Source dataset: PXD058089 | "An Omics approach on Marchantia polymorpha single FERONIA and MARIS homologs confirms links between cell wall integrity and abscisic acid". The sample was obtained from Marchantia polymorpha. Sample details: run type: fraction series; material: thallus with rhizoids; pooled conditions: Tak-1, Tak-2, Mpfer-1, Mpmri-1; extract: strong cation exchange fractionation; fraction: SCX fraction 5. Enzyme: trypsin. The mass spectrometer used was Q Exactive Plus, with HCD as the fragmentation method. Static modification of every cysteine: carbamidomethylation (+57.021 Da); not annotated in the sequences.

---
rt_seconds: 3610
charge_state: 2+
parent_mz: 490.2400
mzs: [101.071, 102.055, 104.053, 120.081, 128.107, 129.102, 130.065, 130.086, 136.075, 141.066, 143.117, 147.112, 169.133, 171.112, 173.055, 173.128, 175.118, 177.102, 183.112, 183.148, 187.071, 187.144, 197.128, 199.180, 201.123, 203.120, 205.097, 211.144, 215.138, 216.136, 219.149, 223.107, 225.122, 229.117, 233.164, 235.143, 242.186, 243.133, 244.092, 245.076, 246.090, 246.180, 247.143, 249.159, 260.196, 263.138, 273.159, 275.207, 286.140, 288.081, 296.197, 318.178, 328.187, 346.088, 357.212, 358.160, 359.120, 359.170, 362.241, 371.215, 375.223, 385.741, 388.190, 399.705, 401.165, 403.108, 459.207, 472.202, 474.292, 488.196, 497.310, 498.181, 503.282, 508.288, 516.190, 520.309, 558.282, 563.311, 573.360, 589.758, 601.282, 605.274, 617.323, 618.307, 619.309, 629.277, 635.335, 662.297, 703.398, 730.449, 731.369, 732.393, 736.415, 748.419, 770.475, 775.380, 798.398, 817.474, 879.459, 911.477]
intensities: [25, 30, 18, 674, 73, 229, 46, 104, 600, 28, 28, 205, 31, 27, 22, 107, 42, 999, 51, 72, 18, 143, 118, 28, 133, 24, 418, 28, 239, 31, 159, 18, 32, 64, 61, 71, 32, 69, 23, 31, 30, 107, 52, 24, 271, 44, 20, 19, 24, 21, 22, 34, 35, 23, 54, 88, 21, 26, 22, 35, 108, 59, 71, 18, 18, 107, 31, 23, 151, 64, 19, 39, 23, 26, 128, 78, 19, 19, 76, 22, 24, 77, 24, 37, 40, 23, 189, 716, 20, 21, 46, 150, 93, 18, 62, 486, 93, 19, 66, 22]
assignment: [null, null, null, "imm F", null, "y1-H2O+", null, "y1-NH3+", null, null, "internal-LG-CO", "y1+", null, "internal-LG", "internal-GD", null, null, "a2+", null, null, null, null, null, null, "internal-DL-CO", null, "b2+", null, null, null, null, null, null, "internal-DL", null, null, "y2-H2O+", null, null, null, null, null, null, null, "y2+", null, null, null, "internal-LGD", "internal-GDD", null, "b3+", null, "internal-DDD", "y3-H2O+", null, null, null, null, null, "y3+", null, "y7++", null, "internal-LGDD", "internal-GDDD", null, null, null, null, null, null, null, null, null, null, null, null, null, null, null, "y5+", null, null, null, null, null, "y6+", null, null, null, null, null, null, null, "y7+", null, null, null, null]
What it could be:
  GFLGDDDLK - 0.99
Modifications: none
Chemical formula: C43H66N10O16
Share of listed intensity explained: 52%
Bond coverage: 6 of 8
Protein: COP1-interacting protein 7 (AXG93_3544s1010, A0A176VPS5)
Species: Marchantia polymorpha
Precursor neutral mass: 978.465 Da